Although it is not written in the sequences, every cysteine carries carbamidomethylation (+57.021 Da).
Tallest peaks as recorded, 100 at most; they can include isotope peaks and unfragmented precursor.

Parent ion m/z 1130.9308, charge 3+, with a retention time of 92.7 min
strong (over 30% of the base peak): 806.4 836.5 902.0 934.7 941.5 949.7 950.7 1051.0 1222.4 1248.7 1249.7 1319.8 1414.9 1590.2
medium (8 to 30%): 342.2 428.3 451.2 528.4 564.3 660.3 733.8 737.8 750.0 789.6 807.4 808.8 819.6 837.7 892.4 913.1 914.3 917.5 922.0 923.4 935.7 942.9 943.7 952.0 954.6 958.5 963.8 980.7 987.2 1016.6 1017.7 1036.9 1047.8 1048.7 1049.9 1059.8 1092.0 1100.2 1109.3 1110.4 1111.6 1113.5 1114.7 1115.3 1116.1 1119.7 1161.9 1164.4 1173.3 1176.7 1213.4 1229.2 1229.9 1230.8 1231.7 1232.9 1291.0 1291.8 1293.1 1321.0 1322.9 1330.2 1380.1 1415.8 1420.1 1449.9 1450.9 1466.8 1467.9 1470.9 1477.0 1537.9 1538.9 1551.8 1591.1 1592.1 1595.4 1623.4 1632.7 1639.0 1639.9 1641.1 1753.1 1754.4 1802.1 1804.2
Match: ASLRIPVVLPEDEGIYTAFASNIKGNAICSGK (99%)
Molecular formula: C150H244N40O47S | Precursor error: +1.5 ppm | Bonds covered: 18 of 31 | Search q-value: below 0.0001 | Protein's organism: Mus musculus | Measured neutral mass: 3389.771 Da | Order taken from the database: A1-R4, I5-V8, P10-D12, G25-A27, C29-K32
Peak annotations: 428.3 (b4), 451.2 (y4), 564.3 (y5), 806.4 (y8), 807.4 (y8 13C), 819.6 (b8-NH3), 836.5 (b8), 917.5 (y9-NH3), 934.7 (y9), 935.7 (y9 13C), 949.7 (b9), 950.7 (b9 13C), 1036.9 (b19(2+)), 1047.8 (y10), 1048.7 (y10 13C), 1051.0 (y20(2+)), 1116.1 (b21(2+)), 1229.2 (b23(2+)), 1231.7 (y12-NH3), 1232.9 (y12-NH3 13C), 1248.7 (y12), 1249.7 (y12 13C), 1291.0 (b12), 1291.8 (b12 13C), 1319.8 (y13), 1420.1 (b13), 1466.8 (y14), 1467.9 (y14 13C), 1470.9 (b28(2+)), 1477.0 (b14), 1537.9 (y15), 1590.2 (b15), 1591.1 (b15 13C), 1639.0 (y16), 1753.1 (b16), 1802.1 (y17)

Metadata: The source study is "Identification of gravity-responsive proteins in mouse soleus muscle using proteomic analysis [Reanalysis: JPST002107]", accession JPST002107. Species of origin: Mus musculus. Sample conditions: strain: C57BL/6J; material: soleus muscle; treatment: hindlimb unloading. The digestion used trypsin. The data come from LTQ Orbitrap Elite. Low-resolution MS/MS; allow 0.5 m/z on fragment masses.